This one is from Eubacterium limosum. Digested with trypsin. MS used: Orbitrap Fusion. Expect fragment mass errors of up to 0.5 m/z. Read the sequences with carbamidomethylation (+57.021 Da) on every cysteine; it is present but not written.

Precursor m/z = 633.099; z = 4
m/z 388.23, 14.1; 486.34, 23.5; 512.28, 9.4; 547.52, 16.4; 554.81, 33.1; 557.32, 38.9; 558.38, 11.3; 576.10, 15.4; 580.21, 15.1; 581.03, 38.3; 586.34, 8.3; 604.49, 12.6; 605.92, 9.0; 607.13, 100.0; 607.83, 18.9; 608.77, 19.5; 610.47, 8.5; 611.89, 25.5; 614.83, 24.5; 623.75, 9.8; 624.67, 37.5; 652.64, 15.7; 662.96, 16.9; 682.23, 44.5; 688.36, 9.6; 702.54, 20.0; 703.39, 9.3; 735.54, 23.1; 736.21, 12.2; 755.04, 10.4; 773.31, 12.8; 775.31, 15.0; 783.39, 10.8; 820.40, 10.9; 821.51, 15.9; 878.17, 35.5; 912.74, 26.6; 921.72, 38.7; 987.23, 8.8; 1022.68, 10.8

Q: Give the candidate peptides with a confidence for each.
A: {"DPIVYDKIEFPKPVISMAIEPK": 0.99}

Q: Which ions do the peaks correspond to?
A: 388.23 is y7^2, 486.34 is y4, 557.32 is y5, 558.38 is y5 M+1, 607.13 is y11^2, 614.83 is b16^3, 682.23 is b18^3, 688.36 is y6, 702.54 is y18^3, 735.54 is y19^3, 773.31 is y20^3, 775.31 is y7, 821.51 is b14^2, 878.17 is b15^2, 912.74 is b16-H2O^2, 921.72 is b16^2, 987.23 is b17^2, 1022.68 is b18^2

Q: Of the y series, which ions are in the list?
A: y4, y5, y6, y7, y11, y18, y19 and y20.

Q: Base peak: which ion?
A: Ion y11^2 is the peak at m/z 607.13: the last 11 residues (KPVISMAIEPK), charge 2+.

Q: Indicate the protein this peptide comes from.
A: Elongation factor G (fusA, A0AAC9QUZ2), residues 389 to 410 (shared; other genes: 1).